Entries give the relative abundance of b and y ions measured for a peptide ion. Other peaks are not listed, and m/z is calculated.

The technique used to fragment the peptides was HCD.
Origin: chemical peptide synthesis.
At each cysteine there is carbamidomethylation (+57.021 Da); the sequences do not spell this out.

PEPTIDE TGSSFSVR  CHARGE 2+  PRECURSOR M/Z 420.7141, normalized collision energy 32
159.076 | 72% <b2>
175.119 | 40% <y1>
246.108 | 10% <b3>
254.648 | 4% <y4^2>
274.187 | 10% <y2>
361.219 | 55% <y3>
508.288 | 72% <y4>
595.320 | 77% <y5>
682.352 | 100% <y6>
739.373 | 84% <y7>

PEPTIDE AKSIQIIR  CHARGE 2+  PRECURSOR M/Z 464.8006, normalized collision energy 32
175.119 | 12% <y1>
200.139 | 13% <b2>
287.171 | 4% <b3>
288.203 | 4% <y2>
401.287 | 5% <y3>
429.282 | 9% <y7^2>
528.314 | 3% <b5>
529.346 | 17% <y4>
642.430 | 18% <y5>
729.462 | 100% <y6>
857.557 | 2% <y7>

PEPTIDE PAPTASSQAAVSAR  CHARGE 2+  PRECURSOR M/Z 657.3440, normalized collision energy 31
169.097 | 12% <b2>
175.119 | 2% <y1>
333.188 | 6% <y3>
367.198 | 2% <b4>
432.257 | 3% <y4>
438.235 | 3% <b5>
503.294 | 5% <y5>
524.773 | 2% <y11^2>
525.267 | 2% <b6>
573.299 | 100% <y12^2>
574.331 | 8% <y6>
608.818 | 10% <y13^2>
702.389 | 6% <y7>
789.421 | 11% <y8>
876.453 | 19% <y9>
947.490 | 17% <y10>
1048.538 | 10% <y11>
1145.591 | 16% <y12>
1216.628 | 2% <y13>

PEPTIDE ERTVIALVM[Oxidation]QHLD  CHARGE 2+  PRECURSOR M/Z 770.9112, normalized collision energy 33
247.129 | 8% <y2>
286.151 | 18% <b2>
384.188 | 95% <y3>
387.199 | 7% <b3>
392.240 | 14% <b7^2>
441.774 | 25% <b8^2>
486.267 | 15% <b4>
512.246 | 16% <y4>
515.292 | 14% <b9^2>
599.351 | 36% <b5>
647.850 | 60% <b11^2>
659.282 | 17% <y5>
670.388 | 51% <b6>
704.392 | 19% <b12^2>
706.390 | 9% <y12^2>
783.472 | 81% <b7>
882.541 | 100% <b8>
942.471 | 10% <y8>
1029.576 | 45% <b9>
1157.635 | 57% <b10>

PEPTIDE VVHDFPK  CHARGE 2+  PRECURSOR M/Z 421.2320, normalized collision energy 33
147.113 | 17% <y1>
199.144 | 9% <b2>
244.166 | 37% <y2>
322.164 | 100% <y5^2>
336.203 | 8% <b3>
371.698 | 28% <y6^2>
391.234 | 34% <y3>
451.230 | 15% <b4>
506.261 | 23% <y4>
598.298 | 11% <b5>
643.320 | 48% <y5>
742.388 | 10% <y6>

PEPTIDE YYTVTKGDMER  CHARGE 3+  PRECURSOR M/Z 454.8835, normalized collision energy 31
175.119 | 15% <y1>
304.162 | 3% <y2>
327.134 | 9% <b2>
368.176 | 22% <y6^2>
418.700 | 54% <y7^2>
435.202 | 28% <y3>
468.234 | 24% <y8^2>
518.758 | 75% <y9^2>
550.229 | 8% <y4>
600.290 | 37% <y10^2>
607.250 | 100% <y5>
735.345 | 41% <y6>
836.393 | 87% <y7>
935.461 | 9% <y8>
1036.509 | 3% <y9>

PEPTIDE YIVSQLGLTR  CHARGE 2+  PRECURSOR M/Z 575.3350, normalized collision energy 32
175.119 | 5% <y1>
276.167 | 32% <y2>
277.155 | 43% <b2>
376.223 | 5% <b3>
389.251 | 2% <y3>
446.272 | 18% <y4>
559.356 | 14% <y5>
687.415 | 12% <y6>
774.447 | 59% <y7>
873.515 | 100% <y8>
986.599 | 4% <y9>

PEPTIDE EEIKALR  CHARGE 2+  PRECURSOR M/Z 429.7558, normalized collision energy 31
175.119 | 25% <y1>
244.171 | 9% <y4^2>
259.092 | 31% <b2>
288.203 | 18% <y2>
300.713 | 17% <y5^2>
359.240 | 87% <y3>
365.235 | 3% <y6^2>
487.335 | 100% <y4>
600.419 | 52% <y5>
729.462 | 11% <y6>

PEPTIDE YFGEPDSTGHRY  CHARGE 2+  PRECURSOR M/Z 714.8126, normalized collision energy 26
182.081 | 3% <y1>
311.139 | 23% <b2>
338.182 | 2% <y2>
368.160 | 18% <b3>
466.715 | 20% <y8^2>
497.203 | 16% <b4>
532.263 | 5% <y4>
559.747 | 16% <y10^2>
624.276 | 4% <b11^2>
633.281 | 14% <y11^2>
720.342 | 13% <y6>
835.369 | 5% <y7>
932.422 | 100% <y8>
1061.465 | 2% <y9>
1091.443 | 2% <b10>
1118.486 | 37% <y10>
1265.555 | 3% <y11>

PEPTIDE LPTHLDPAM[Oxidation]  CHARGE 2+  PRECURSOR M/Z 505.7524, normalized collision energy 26
166.053 | 100% <y1>
211.144 | 3% <b2>
237.090 | 10% <y2>
334.143 | 45% <y3>
339.184 | 2% <b6^2>
387.711 | 5% <b7^2>
423.229 | 7% <b8^2>
449.210 | 11% <y8^2>
562.254 | 1% <y5>
562.335 | 12% <b5>
677.362 | 53% <b6>
699.313 | 1% <y6>
774.414 | 5% <b7>
800.361 | 6% <y7>
845.452 | 82% <b8>
897.413 | 13% <y8>